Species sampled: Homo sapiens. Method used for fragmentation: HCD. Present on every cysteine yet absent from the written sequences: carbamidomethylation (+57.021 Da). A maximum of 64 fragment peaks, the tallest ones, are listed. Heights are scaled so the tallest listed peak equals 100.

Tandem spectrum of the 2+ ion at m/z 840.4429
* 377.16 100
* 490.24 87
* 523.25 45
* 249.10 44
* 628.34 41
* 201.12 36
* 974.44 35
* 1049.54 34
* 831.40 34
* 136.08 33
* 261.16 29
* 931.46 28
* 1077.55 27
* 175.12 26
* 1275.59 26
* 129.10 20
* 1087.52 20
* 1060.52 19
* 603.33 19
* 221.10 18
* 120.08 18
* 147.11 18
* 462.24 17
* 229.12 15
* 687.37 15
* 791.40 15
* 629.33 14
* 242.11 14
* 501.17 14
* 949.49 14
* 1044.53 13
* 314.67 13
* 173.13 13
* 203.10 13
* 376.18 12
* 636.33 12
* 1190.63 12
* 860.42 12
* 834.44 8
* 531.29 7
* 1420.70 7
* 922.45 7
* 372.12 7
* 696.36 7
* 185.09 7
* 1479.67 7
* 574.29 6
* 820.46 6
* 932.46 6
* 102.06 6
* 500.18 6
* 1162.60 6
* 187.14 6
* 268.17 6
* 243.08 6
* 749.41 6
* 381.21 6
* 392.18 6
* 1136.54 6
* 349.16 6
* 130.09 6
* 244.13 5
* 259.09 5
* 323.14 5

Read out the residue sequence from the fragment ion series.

Precursor at m/z 840.4429 and 2+, hence neutral mass 1678.871 Da.

Start at 19.018 (water plus a proton) and follow the y series from the C-terminus:
y1 147.11: +128.09 = K
y2 261.16: +114.05 = N
y3 376.18: +115.02 = D
y4 523.25: +147.07 = F
y5 636.33: +113.08 = L/I
y6 749.41: +113.08 = L/I
y7 820.46: +71.05 = A
y8 949.49: +129.03 = E
y9 1077.55: +128.06 = Q
y10 1190.63: +113.08 = L/I
Delta (MH+ - last y): 489.25 = an unassigned stretch

The b series goes from the N-terminus, and its starting value is a proton (1.007):
b2 249.10: +248.09 = a mass that would fit M(+15.99) + T
b3 377.16: +128.06 = Q
b4 490.24: +113.08 = L/I
b5 603.33: +113.09 = L/I
b7 860.42: +257.09 = a mass that would fit C(+57.02) + P, or E + Q
b8 931.46: +71.04 = A
b9 1044.53: +113.07 = L/I

Combined: (248.09 Da)QLLQEALLFDNK. These steps give only the mass of each gap. I and L are not distinguished.

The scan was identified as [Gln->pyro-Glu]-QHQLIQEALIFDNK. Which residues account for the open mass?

248.09: [Gln->pyro-Glu]-QH, 248.091 by calculation
Calculated mass 1678.868 Da; observed 1678.871 Da.

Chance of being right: 99%
Ion assignments: immonium E at 102.06 | immonium F at 120.08 | y1-H2O+ at 129.10 | y1-NH3+ at 130.09 | y1+ at 147.11 | a2+ at 221.10 | y2-NH3+ at 244.13 | b2+ at 249.10 | y2+ at 261.16 | a3+ at 349.16 | y3+ at 376.18 | b3+ at 377.16 | a4+ at 462.24 | b4+ at 490.24 | y4+ at 523.25 | b5+ at 603.33 | y5+ at 636.33 | y6+ at 749.41 | y7+ at 820.46 | b7+ at 860.42 | b8+ at 931.46 | y8-NH3+ at 932.46 | y8+ at 949.49 | b9+ at 1044.53 | y9-NH3+ at 1060.52 | y9+ at 1077.55 | y10+ at 1190.63